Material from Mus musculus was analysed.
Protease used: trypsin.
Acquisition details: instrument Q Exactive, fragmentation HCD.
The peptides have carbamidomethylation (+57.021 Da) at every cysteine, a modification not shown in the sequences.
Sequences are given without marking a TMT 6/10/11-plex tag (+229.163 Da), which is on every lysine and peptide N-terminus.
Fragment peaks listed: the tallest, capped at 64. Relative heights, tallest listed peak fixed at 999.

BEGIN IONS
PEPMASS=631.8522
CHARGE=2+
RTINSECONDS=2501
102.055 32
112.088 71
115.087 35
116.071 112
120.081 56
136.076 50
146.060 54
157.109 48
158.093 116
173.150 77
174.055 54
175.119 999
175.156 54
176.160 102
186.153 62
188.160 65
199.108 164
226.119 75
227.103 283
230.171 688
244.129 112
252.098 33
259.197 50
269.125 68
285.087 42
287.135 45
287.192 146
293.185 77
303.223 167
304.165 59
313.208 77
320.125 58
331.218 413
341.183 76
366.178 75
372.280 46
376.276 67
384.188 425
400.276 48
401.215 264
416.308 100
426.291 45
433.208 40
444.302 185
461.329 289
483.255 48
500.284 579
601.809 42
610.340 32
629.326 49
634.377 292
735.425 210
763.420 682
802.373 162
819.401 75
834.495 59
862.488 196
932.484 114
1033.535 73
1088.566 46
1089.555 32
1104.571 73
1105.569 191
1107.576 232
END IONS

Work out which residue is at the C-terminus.
Arginine, written R.

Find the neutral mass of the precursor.
1261.690 Da, calculated as (m/z − 1.00728) × 2.

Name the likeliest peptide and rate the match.
TIW[Trp->Kynurenin]EVPER, probability 90%

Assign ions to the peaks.
imm. E 102.055; imm. R-NH3 112.088; y1-H2O+ 157.109; y1-NH3+ 158.093; y1+ 175.119; internal PE-CO 199.108; internal PE 227.103; intact tag 230.171; y2-NH3+ 287.135; a1+ 303.223; y2+ 304.165; internal W[Trp->Kynurenin]E 320.125; b1+ 331.218; y3-NH3+ 384.188; y3+ 401.215; a2+ 416.308; b2-H2O+ 426.291; internal IW[Trp->Kynurenin]E 433.208; b2+ 444.302; y4-NH3+ 483.255; y4+ 500.284; y5+ 629.326; b3+ 634.377; a4+ 735.425; b4+ 763.420; y6-NH3+ 802.373; y6+ 819.401; a5+ 834.495; b5+ 862.488; y7+ 932.484

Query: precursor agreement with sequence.
With a calculated m/z of 631.8507, the error comes to +2.3 ppm.